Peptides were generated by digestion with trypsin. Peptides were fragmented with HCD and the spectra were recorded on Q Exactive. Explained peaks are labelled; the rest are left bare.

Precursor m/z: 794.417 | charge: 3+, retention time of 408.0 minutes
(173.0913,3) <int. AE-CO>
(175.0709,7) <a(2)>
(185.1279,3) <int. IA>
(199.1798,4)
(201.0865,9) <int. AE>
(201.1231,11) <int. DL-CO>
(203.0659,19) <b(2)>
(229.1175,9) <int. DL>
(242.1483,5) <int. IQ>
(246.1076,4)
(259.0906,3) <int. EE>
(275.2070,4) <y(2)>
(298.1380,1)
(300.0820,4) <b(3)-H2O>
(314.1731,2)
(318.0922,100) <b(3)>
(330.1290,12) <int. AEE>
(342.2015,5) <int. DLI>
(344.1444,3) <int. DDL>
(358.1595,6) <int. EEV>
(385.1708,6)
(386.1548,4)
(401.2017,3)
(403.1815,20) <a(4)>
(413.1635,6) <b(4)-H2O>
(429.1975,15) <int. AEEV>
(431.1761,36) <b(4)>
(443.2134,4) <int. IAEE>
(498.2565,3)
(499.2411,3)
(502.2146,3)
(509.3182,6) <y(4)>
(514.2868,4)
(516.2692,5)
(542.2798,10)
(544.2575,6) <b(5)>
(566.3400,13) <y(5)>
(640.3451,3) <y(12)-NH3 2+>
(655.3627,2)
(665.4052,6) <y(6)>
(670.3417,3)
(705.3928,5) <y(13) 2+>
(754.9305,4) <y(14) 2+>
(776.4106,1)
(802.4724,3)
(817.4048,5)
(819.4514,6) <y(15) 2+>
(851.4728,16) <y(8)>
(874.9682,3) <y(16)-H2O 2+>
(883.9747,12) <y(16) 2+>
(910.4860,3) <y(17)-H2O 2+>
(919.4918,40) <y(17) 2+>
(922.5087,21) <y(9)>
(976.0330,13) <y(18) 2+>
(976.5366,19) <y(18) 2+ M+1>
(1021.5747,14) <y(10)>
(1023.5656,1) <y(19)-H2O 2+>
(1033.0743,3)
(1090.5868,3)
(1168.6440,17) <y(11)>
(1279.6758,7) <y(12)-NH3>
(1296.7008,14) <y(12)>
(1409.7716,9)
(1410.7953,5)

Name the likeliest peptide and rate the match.
SDDLIAEEVIQFVAGEVGPHKK (99%)

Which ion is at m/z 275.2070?
The ion at m/z 275.2070 is y(2), corresponding to the last 2 residues (KK), charge 1+.